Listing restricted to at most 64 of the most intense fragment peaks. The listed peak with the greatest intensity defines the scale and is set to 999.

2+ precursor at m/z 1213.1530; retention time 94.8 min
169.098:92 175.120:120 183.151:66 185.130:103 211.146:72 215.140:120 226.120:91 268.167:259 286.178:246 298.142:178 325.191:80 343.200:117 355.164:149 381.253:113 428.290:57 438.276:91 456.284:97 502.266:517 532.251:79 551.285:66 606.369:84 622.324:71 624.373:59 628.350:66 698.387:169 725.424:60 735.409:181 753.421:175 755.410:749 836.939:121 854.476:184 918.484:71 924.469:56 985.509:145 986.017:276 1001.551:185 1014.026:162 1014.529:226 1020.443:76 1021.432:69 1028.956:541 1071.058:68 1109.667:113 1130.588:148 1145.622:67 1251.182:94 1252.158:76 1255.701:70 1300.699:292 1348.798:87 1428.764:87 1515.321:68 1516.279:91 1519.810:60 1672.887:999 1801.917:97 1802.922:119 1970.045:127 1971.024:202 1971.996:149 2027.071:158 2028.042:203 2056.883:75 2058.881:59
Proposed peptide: ALTLGPAEPFQGLEFVGPVPTER
Reliability: 99%
Modified residues: none | Monoisotopic mass: 2424.2689 Da | Intensity explained: 68% | Residues the ladder does not order: A1-L2, P6-A7, P9-F10, G12-L13, P18-V19, P20-E22
Peak identities:
  175.120 y1 +R
  502.266 y4 +PTE
  698.387 y6 +PV
  755.410 y7 +G
  854.476 y8 +V
  1001.551 y9 +F
  1130.588 y10 +E
  1300.699 y12 +GL
  1428.764 y13 +Q
  1672.887 y15 +PF
  836.939 y15(2+)
  1801.917 y16 +E
  985.509 y18(2+) +PA
  1014.026 y19(2+) +G
  185.130 b2 +AL
  286.178 b3 +T
  456.284 b5 +LG
  624.373 b7 +PA
  753.421 b8 +E
  268.167 b3-H2O
  381.253 b4-H2O
  438.276 b5-H2O
  606.369 b7-H2O
  735.409 b8-H2O
  428.290 a5
  725.424 a8
  169.098 int. PA
  215.140 int. LT
  226.120 int. GPA
  298.142 int. PAE
  355.164 int. GPAE
  986.017 y18(2+) isotope
  1014.529 y19(2+) isotope
  1802.922 y16 isotope

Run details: Species of origin: Homo sapiens. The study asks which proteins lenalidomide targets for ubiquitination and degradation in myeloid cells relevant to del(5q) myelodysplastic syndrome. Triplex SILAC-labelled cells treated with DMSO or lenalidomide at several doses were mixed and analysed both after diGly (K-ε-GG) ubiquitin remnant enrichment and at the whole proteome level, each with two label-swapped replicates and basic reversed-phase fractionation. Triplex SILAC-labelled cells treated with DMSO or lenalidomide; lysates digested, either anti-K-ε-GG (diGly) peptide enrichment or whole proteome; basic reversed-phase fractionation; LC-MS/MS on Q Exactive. Recorded for this sample: extract: whole proteome; method: triplex SILAC (light/medium/heavy), basic reversed-phase fractionation, Q Exactive; silac mix: light DMSO, medium lenalidomide 1 uM, heavy lenalidomide 10 uM; fraction: 18. The digestion used trypsin. Fragmentation technique: HCD.